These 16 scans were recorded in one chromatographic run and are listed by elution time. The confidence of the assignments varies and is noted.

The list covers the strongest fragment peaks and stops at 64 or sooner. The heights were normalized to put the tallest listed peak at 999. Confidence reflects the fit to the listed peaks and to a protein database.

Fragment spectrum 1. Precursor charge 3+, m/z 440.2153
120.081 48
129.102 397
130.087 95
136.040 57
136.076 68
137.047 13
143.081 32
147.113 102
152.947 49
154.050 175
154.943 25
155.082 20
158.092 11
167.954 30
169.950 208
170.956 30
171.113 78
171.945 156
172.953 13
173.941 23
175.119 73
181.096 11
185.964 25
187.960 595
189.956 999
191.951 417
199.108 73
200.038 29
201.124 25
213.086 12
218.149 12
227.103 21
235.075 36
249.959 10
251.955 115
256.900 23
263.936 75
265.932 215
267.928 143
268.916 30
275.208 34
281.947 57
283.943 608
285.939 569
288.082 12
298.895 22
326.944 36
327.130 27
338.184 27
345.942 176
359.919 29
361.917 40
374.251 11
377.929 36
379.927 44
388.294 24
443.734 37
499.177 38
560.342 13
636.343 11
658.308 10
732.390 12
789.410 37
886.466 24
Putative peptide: SM(ox)PTPGGN(deam)GDIKK, probability 0.90
Formula: C54H91N15O21S; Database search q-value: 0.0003; Protein match: Type I restriction-modification system, R subunit (hsdR-2, Q73J29)
Labelled peaks:
129.102  y1-H2O
147.113  y1
130.087  y1-NH3
443.734  y9++
789.410  y8
235.075  b2
275.208  y2
338.184  y6++
886.466  y9
388.294  y3
560.342  y5
732.390  y7

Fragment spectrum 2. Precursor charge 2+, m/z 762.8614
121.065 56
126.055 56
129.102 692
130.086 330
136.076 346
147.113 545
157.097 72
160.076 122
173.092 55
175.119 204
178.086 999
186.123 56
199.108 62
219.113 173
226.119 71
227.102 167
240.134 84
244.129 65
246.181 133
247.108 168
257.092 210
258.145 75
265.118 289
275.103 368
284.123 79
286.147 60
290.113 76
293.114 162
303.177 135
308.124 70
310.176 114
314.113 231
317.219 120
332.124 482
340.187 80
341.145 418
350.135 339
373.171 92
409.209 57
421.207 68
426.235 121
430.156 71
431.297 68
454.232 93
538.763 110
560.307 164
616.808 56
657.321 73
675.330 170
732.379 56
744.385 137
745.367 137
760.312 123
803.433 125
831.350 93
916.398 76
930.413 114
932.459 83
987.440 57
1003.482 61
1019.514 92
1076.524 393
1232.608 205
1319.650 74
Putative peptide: (ac)-YSGVGSEKDQDAVK, probability 0.90
Formula: C64H101N17O26; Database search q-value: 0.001; Protein match: Integral membrane protein, YeeE/YedE family (TDE_0151, Q73RD8)
Labelled peaks:
178.086  a1
129.102  y1-H2O
147.113  y1
332.124  b3-H2O
1076.524  y10
275.103  b2-H2O
136.076  Imm-Y
350.135  b3
130.086  y1-NH3
265.118  a2
1232.608  y12
675.330  y6
560.307  y5
293.114  b2
246.181  y2
803.433  y7
317.219  y3
538.763  y10++
1019.514  y9
373.171  internal EKD
240.134  internal EK-H2O
932.459  y8
258.145  internal EK
1319.650  y13
657.321  y6-H2O
157.097  internal GV
430.156  internal DQDA
244.129  internal KD
616.808  y12++

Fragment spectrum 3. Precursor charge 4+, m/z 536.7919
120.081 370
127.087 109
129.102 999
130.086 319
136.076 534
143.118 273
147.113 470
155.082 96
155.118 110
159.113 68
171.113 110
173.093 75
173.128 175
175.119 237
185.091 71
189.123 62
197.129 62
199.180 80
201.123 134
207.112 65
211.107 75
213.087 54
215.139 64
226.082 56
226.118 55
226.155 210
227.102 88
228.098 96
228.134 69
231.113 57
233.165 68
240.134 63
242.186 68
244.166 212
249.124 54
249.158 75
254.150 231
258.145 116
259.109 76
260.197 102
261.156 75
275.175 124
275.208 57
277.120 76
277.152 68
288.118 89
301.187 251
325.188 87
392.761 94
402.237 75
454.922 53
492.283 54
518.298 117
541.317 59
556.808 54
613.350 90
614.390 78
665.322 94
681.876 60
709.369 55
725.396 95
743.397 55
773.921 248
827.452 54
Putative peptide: (+26)-VQASSVPSHLERPSAVATGPK, probability 0.90
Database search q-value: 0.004; Protein match: Uncharacterized protein (TDE_0843, Q73PF6)
Labelled peaks:
129.102  y1-H2O
147.113  y1
130.086  y1-NH3
301.187  y3
773.921  y15++
254.150  b2
244.166  y2
226.155  a2
258.145  internal SAV
725.396  y14++
613.350  y12++
325.188  b3
402.237  y4
228.134  y5-H2O++
240.134  internal SAV-H2O
681.876  y13++
492.283  y10++
556.808  y11++
454.922  y13+++

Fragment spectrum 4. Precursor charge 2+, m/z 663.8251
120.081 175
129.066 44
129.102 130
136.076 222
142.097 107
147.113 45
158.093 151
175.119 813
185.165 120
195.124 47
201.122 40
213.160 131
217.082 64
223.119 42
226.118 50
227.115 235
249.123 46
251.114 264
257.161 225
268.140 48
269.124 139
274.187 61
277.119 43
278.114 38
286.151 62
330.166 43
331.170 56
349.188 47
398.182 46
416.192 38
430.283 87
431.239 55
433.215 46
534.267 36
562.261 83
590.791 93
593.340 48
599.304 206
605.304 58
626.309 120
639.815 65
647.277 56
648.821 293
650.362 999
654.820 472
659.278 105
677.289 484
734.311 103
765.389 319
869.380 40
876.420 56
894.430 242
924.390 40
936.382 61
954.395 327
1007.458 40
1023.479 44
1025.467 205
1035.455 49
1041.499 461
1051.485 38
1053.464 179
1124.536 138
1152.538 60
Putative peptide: (ac)-SRFEDGYGVVR, probability 0.90
Formula: C58H87N17O19; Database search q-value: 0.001; Protein match: Flagellar filament outer layer protein (flaA, Q73M00)
Labelled peaks:
650.362  y6
175.119  y1
677.289  b5
654.820  precursor-H2O++
1041.499  y9
954.395  b8
765.389  y7
894.430  y8
257.161  y2-NH3
136.076  Imm-Y
599.304  y10++
1025.467  a9
1053.464  b9
120.081  Imm-F
158.093  y1-NH3
269.124  b2-NH3
1124.536  a10
659.278  b5-H2O
734.311  b6
590.791  y10-NH3++
562.261  b4
286.151  b2
274.187  y2
936.382  b8-H2O
1152.538  b10
876.420  y8-H2O
1035.455  b9-H2O
593.340  y5
268.140  b2-H2O
433.215  b3
249.123  internal FE-CO
277.119  internal FE
416.192  b3-NH3
278.114  internal GYG
534.267  a4

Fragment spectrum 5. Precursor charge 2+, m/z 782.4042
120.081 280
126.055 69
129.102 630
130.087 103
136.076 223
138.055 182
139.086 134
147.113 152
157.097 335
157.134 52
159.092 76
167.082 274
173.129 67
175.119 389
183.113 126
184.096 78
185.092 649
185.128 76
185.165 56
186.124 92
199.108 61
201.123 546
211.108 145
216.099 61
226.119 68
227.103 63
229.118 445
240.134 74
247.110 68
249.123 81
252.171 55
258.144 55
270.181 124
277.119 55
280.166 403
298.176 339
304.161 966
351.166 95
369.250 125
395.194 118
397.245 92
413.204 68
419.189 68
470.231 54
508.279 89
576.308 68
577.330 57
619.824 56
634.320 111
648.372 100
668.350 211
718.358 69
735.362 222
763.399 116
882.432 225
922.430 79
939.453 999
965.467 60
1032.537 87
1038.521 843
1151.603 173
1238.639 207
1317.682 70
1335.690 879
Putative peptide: (+26)-TTPSIVGFTSKDER, probability 0.80
Labelled peaks:
939.453  y8
304.161  y2
1335.690  y12
1038.521  y9
185.092  internal PS
129.102  internal VG-CO
201.123  a2
229.118  b2
175.119  y1
298.176  a3
157.097  internal VG
120.081  Imm-F
167.082  internal PS-H2O
882.432  y7
735.362  y6
668.350  y12++
1238.639  y11
1151.603  y10
211.108  b2-H2O
270.181  internal IVG
395.194  b4-H2O
634.320  y5
397.245  internal PSIV
508.279  b5-H2O
249.123  internal FT
922.430  y8-NH3
1317.682  y12-H2O
413.204  b4
419.189  y3
576.308  y10++
199.108  internal TP
619.824  y11++
470.231  y8++

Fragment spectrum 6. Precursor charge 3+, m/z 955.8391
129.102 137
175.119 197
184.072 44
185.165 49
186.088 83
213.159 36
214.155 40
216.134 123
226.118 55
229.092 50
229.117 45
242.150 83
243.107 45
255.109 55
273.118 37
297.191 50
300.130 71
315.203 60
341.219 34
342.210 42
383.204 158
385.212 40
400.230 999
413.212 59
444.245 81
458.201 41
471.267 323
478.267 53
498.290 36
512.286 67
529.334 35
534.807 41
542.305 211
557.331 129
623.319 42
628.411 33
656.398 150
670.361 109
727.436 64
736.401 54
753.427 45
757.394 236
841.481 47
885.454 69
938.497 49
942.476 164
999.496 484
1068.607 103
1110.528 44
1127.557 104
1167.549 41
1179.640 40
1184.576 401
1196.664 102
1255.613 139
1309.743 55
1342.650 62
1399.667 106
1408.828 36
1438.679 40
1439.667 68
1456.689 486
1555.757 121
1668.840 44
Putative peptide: SKVEIVANNIQLVGGSAGQGGQSQAAPQR isolated at M+1, probability 0.99
Formula: C119H202N40O42; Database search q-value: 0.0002; Protein match: Single-stranded DNA-binding protein (ssb, Q73M33)
Labelled peaks:
400.230  y3
1456.689  y16
999.496  y10
1184.576  y12
471.267  y4
757.394  y7
542.305  y5
175.119  y1
942.476  y9
383.204  y3-NH3
656.398  b6
1255.613  y13
557.331  b5
216.134  b2
1555.757  y17
670.361  y6
1399.667  y15
1127.557  y11
1068.607  b10
1196.664  b11
242.150  internal IQ
186.088  internal AN
444.245  b4
300.130  internal ANN
885.454  y8
1439.667  y16-NH3
727.436  b7
1342.650  y14
315.203  b3
413.212  internal ANNI
1309.743  b12
255.109  internal GQS-H2O
226.118  internal PQ
478.267  b9++
297.191  b3-H2O
229.092  internal NN
185.165  internal IV-CO
938.497  b9-NH3
841.481  b8
753.427  b15-NH3++
243.107  internal GQG
229.117  internal VE
1110.528  y11-NH3
1668.840  y18
1167.549  y12-NH3
534.807  b10++
1438.679  y16-H2O
214.155  internal IQ-CO
1179.640  b11-NH3
273.118  internal GQS
1408.828  b13
213.159  internal IV
529.334  a5
341.219  internal QLV

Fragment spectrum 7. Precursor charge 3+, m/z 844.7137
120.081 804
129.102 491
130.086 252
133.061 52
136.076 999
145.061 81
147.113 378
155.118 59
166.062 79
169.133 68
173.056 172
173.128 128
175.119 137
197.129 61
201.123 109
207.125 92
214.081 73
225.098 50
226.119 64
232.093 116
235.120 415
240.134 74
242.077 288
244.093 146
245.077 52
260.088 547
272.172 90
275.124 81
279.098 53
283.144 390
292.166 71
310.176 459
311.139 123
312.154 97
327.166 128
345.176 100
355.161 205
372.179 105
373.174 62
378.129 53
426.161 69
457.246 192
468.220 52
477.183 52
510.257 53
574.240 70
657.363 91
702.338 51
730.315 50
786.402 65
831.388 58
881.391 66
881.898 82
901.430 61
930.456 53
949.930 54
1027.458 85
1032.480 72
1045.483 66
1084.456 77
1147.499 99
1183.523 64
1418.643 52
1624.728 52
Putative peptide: DGSIYPHHSDKFDMDESLFYK isolated at M+1, probability 0.99
Formula: C114H159N27O37S; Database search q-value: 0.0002; Protein match: Amidohydrolase family protein (TDE_0146, Q73RE3)
Labelled peaks:
136.076  Imm-Y
120.081  Imm-F
260.088  b3
129.102  y1-H2O
310.176  y2
235.120  internal PH
283.144  internal FY-CO
147.113  y1
242.077  b3-H2O
130.086  y1-NH3
355.161  b4-H2O
457.246  y3
173.056  b2
173.128  internal SI-CO
311.139  internal FY
232.093  a3
201.123  internal SI
372.179  internal PHH
345.176  a4
1147.499  y9
207.125  internal PH-CO
657.363  y5
881.898  y14++ iso1
275.124  internal HH
145.061  a2
1032.480  y8
292.166  y2-H2O
574.240  internal PHHSD
881.391  y14++
786.402  y6
373.174  b4
901.430  y7
949.930  y15++
468.220  internal HSDK
245.077  internal DE
1624.728  y13
477.183  internal HHSD
225.098  internal HS

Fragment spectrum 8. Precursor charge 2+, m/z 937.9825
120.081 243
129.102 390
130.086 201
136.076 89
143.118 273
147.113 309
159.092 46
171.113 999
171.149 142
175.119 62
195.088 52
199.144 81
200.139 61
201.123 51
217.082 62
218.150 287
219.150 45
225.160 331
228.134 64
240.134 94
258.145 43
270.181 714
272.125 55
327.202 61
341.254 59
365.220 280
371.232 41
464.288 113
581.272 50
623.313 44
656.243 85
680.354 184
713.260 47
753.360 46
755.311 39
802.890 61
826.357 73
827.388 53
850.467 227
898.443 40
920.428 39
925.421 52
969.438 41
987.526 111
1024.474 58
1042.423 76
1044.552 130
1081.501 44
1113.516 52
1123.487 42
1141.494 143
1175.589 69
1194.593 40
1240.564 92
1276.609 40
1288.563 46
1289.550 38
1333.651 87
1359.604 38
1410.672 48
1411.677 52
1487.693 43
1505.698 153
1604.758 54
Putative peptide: VAVVGDGTMGHGISEVFAK isolated at M+1, probability 0.99
Formula: C82H132N22O26S; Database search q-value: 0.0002; Protein match: L-gulonate 3-dehydrogenase (TDE_0610, Q73Q34)
Labelled peaks:
171.113  b2
270.181  b3
129.102  y1-H2O
147.113  y1
218.150  y2
365.220  y3
143.118  a2
120.081  Imm-F
850.467  y8
130.086  y1-NH3
680.354  y6
1505.698  y15
171.149  internal VV-CO
1044.552  y10
464.288  y4
987.526  y9
240.134  internal GIS-H2O
1333.651  y13
199.144  internal VV
1175.589  y11
217.082  internal SE
327.202  internal AVVG
802.890  y16++
200.139  y2-H2O
1024.474  b11
272.125  internal VGD
1604.758  y16
1411.677  b15 iso1
195.088  internal GH
201.123  y2-NH3
1410.672  b15
753.360  y15++
1081.501  b12
258.145  internal GIS
1487.693  y15-H2O
1194.593  b13

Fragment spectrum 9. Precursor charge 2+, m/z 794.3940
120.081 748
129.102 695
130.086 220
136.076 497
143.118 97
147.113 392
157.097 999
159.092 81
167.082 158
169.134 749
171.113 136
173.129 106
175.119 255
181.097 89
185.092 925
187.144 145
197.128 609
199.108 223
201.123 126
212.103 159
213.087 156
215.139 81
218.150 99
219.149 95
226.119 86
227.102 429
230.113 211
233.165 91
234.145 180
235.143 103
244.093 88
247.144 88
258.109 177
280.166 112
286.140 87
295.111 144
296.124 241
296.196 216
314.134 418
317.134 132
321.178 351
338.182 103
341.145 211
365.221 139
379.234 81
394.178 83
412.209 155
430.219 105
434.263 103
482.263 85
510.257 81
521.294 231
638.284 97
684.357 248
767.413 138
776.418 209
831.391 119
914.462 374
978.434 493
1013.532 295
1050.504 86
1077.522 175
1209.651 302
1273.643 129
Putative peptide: SPEPVVFM(ox)YSISSK isolated at M+1, probability 0.99
Formula: C72H111N15O23S; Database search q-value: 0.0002; Protein match: Lipoprotein, putative (TDE_1404, Q73MV3)
Labelled peaks:
157.097  a2
185.092  b2
169.134  internal PV-CO
120.081  Imm-F
129.102  y1-H2O
197.128  internal PV
136.076  Imm-Y
227.102  internal PE
314.134  b3
147.113  y1
914.462  y8-CH4SO
321.178  y3
1209.651  y11-CH4SO
1013.532  y9-CH4SO
684.357  y6
296.124  b3-H2O
521.294  y5
199.108  internal PE-CO
130.086  y1-NH3
296.196  internal PVV
234.145  y2
1077.522  y9
167.082  b2-H2O
295.111  internal FM(ox)
1273.643  y11
201.123  internal SI
831.391  y7
173.129  internal SI-CO
434.263  y4
219.149  internal VF-CO
247.144  internal VF
286.140  a3
482.263  a5
394.178  internal VFM(ox)
510.257  b5

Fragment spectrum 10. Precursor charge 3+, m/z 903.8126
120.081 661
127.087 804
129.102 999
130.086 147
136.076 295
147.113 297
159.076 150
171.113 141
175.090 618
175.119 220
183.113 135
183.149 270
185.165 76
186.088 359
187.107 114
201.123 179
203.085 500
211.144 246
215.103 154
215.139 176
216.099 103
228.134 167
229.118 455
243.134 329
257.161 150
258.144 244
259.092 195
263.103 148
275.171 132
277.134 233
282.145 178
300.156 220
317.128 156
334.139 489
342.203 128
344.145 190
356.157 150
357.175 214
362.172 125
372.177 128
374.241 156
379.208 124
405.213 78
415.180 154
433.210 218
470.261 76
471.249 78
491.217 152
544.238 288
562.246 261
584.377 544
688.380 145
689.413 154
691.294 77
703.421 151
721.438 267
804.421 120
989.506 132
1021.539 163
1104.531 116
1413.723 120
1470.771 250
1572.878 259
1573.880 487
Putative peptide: AMGQFNTSAVKPILEVNADHPLVQK isolated at M+2, probability 0.75; or AMGQFN(deam)TSAVKPILEVNADHPLVQK isolated at M+1, probability 0.10
Protein match: Chaperone protein HtpG (htpG, P61188)
Labelled peaks for the first candidate:
129.102  y1-H2O
120.081  Imm-F
175.090  a2
584.377  y5
203.085  b2
1573.880  y14 iso1
147.113  y1
721.438  y6
1572.878  y14
258.144  y2-NH3
1021.539  y9
374.241  y3
317.128  internal MGQ
257.161  y2-H2O
130.086  y1-NH3
275.171  y2
342.203  internal LEV

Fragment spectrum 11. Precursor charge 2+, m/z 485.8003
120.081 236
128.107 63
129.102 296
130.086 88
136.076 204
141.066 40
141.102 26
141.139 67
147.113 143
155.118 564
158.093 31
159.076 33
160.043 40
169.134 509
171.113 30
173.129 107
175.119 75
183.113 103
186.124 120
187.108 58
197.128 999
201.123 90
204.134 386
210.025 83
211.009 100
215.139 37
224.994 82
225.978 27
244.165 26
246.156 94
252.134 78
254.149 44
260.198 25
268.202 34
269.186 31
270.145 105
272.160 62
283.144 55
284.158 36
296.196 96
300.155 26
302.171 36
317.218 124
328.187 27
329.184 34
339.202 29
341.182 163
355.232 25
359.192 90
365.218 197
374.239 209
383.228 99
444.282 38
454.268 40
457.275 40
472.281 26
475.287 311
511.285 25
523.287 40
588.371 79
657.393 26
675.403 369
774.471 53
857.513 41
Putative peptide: (+26)-LGVSITGLGK, probability 0.80
Labelled peaks:
197.128  b2
169.134  a2
204.134  y2
675.403  y7
475.287  y5
129.102  y1-H2O
374.239  y4
365.218  b4-H2O
147.113  y1
317.218  y3
186.124  y2-H2O
173.129  internal SI-CO
183.113  internal SI-H2O
383.228  b4
296.196  b3
359.192  internal SITG
201.123  internal SI
130.086  y1-NH3
588.371  y6
272.160  internal ITG
187.108  y2-NH3
774.471  y8
254.149  internal ITG-H2O
141.066  internal TG-H2O
457.275  y5-H2O
215.139  internal IT
302.171  internal SIT
284.158  internal SIT-H2O
329.184  internal TGLG
268.202  a3
159.076  internal TG
171.113  internal GL
657.393  y7-H2O
355.232  a4

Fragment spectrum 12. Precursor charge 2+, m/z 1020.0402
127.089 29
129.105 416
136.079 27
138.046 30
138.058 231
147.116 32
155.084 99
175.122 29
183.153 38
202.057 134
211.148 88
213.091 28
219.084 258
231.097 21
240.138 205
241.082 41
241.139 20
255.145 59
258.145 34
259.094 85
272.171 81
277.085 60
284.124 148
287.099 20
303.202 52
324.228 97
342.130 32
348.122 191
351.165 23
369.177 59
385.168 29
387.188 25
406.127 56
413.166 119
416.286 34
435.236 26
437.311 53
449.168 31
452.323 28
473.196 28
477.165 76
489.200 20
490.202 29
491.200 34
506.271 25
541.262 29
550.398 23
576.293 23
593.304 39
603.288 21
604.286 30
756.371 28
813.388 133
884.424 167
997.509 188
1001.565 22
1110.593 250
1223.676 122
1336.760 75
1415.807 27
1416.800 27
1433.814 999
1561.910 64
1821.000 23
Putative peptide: AM(ox)EEKPLILLAGYSAYPR isolated at M+1, probability 0.99
Formula: C93H148N22O27S; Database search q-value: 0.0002; Protein match: Serine hydroxymethyltransferase (glyA, Q73JA7)
Labelled peaks:
1433.814  y13
1110.593  y10
348.122  b3
997.509  y9
884.424  y8
284.124  b3-CH4SO
813.388  y7
1223.676  y11
413.166  b4-CH4SO
324.228  internal PLI
259.094  internal EE
272.171  y2
477.165  b4
1336.760  y12
1561.910  y14
277.085  internal M(ox)E
255.145  y2-NH3
369.177  internal EEK-H2O
406.127  internal M(ox)EE
437.311  internal PLIL
241.082  internal EE-H2O
593.304  y5
258.145  internal EK
449.168  a4
541.262  b5-CH4SO
452.323  internal KPLI
756.371  y6
1416.800  y13-H2O iso1
1415.807  y13-H2O
435.236  y3
387.188  internal EEK
506.271  y4
550.398  internal PLILL
231.097  internal EE-CO

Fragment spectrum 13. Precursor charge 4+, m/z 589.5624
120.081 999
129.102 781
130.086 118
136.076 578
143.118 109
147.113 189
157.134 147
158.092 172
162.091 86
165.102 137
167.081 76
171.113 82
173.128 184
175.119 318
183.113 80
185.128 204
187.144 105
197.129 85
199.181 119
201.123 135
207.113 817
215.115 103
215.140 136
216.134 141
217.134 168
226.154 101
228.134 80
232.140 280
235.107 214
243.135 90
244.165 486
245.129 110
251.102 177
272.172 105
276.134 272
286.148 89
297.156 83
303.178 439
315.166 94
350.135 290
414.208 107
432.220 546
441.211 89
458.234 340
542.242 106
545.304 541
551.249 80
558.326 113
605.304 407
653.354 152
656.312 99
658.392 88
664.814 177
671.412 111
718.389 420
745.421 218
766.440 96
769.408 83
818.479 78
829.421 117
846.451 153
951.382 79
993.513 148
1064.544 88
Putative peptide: SFDYSKPVSKEDLISILEAGR isolated at M+1, probability 0.90
Formula: C105H168N26O35; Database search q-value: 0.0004; Protein match: Nitroreductase family protein (TDE_1363, Q73MZ3)
Labelled peaks:
120.081  Imm-F
207.113  a2
136.076  Imm-Y
432.220  y4
545.304  y5
303.178  y3
175.119  y1
350.135  b3
232.140  y2
745.421  y7
235.107  b2
173.128  internal IS-CO
251.102  internal YS
158.092  y1-NH3
216.134  internal SK
215.140  internal LE-CO
201.123  internal IS
414.208  y4-H2O
215.115  y2-NH3
226.154  internal KP
243.135  internal LE
286.148  y3-NH3
658.392  y6
197.129  internal PV
183.113  internal IS-H2O

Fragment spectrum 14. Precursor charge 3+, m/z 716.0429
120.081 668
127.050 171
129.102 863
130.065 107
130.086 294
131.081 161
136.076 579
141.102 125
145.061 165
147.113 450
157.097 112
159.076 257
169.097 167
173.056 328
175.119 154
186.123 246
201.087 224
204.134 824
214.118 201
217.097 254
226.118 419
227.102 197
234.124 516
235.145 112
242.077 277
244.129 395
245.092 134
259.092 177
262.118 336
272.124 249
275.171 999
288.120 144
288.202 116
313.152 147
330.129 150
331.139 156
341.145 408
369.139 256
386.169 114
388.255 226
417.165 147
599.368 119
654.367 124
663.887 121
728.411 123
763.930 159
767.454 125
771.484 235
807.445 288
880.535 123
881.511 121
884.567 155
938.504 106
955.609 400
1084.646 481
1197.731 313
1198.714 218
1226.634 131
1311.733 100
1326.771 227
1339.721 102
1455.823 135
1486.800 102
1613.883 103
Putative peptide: N(deam)GVNFSAEELEAIRNLIAGK, probability 0.98
Formula: C93H152N26O32; Protein match: Flavin-dependent thymidylate synthase (thyX, Q73QY2)
Labelled peaks:
275.171  y3
129.102  y1-H2O
204.134  y2
120.081  Imm-F
234.124  internal NF-CO
1084.646  y10
147.113  y1
955.609  y9
244.129  a3
262.118  internal NF
173.056  b2
1197.731  y11
130.086  y1-NH3
807.445  y15++
159.076  internal SA
369.139  b4-NH3
272.124  b3
186.123  y2-H2O
771.484  y7
1326.771  y12
388.255  y4
201.087  internal AE
214.118  internal VN
259.092  internal EE
145.061  a2
131.081  internal SA-CO
763.930  y14++
884.567  y8
330.129  internal AEE
288.120  internal SAE
1455.823  y13
728.411  y13++
663.887  y12++
599.368  y11++
386.169  b4
157.097  internal GV
1613.883  y15

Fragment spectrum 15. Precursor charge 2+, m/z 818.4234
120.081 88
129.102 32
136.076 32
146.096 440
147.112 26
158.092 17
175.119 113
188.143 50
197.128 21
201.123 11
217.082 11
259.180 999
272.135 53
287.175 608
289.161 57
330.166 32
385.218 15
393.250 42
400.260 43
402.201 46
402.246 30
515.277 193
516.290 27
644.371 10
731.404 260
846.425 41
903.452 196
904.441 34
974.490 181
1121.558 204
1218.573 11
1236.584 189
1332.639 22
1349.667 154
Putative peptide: (+26)-LFIDFAGDSELINR, probability 0.80
Labelled peaks:
259.180  a2
287.175  b2
731.404  y6
1121.558  y10
903.452  y8
1236.584  y11
974.490  y9
1349.667  y12
175.119  y1
120.081  Imm-F
289.161  y2
272.135  y2-NH3
400.260  b3
846.425  y7
330.166  internal SEL
402.246  y3
1332.639  y12-NH3
158.092  y1-NH3
385.218  y3-NH3
217.082  internal SE
1218.573  y11-H2O
644.371  y5

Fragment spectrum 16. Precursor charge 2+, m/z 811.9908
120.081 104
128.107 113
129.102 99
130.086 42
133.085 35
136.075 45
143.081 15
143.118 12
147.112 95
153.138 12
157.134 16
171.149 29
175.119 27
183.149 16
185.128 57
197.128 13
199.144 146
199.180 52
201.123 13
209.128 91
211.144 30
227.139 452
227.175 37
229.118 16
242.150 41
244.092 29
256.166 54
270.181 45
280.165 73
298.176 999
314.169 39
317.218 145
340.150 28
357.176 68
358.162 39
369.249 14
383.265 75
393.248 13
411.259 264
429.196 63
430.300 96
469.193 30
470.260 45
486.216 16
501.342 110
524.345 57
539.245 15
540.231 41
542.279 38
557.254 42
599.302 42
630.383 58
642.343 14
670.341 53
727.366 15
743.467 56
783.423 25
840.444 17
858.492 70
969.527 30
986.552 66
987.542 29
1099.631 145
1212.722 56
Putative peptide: (ac)-LAALIIQDLEAIGLK, probability 0.85
Formula: C75H131N17O22; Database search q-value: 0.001; Protein match: Oligopeptide/dipeptide ABC transporter, peptide-binding protein (TDE_1273, Q73N82)
Labelled peaks:
298.176  b3
227.139  b2
411.259  b4
199.144  a2
317.218  y3
1099.631  y10
128.107  a1
501.342  y5
129.102  y1-H2O
430.300  y4
147.112  y1
209.128  b2-H2O
383.265  a4
280.165  b3-H2O
858.492  y8
357.176  internal IQD
986.552  y9
429.196  internal DLEA
630.383  y6
185.128  internal AL
524.345  b5
743.467  y7
1212.722  y11
256.166  internal AAL
199.180  internal LI-CO
270.181  a3
470.260  internal IIQD
130.086  y1-NH3
242.150  internal IQ
358.162  internal DLE
314.169  internal LEA
227.175  internal LI
969.527  y9-NH3
244.092  internal QD
340.150  internal DLE-H2O
157.134  internal AL-CO
229.118  internal DL
486.216  internal QDLE
143.081  internal AA
369.249  internal AALI
201.123  internal DL-CO
393.248  b4-H2O

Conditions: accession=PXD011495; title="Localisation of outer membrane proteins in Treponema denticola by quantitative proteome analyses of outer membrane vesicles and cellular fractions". The biological source of the sample is Treponema denticola ATCC 35405. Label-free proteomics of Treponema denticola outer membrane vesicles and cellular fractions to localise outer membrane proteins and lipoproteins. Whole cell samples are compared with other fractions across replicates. The sample: strain: ATCC 35405. The sample was digested using trypsin. Run on Q Exactive.